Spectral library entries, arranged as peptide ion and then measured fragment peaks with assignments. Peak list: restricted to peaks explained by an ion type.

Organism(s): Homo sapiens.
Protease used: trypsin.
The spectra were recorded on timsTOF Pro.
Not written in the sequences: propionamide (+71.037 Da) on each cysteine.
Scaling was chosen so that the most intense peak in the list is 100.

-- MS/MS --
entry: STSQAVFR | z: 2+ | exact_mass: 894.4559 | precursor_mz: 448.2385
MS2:
287.1348 <8> "int SQA", 305.1639 <5> "y_2-NH3", 322.1908 <9> "y_2", 404.2350 <3> "y_3-NH3", 421.2571 <13> "y_3",
475.2674 <3> "y_4-NH3", 492.2934 <70> "y_4", 603.3258 <16> "y_5-NH3", 620.3528 <36> "y_5", 690.3591 <11> "y_6-NH3",
707.3846 <100> "y_6", 808.4369 <5> "y_7"
Match probability: 0.99

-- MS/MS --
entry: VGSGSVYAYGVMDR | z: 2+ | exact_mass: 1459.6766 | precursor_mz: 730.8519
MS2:
370.1731 <38> "b_5-H2O", 388.1831 <10> "b_5", 421.1852 <22> "y_3", 577.2765 <52> "y_5", 672.3010 <10> "y_13-H2O²⁺",
681.3112 <9> "y_13²⁺", 721.8411 <13> "precursor-H2O²⁺", 740.3454 <53> "y_6", 811.3792 <83> "y_7", 974.4427 <100> "y_8",
1073.5208 <18> "y_9"
Match probability: 0.99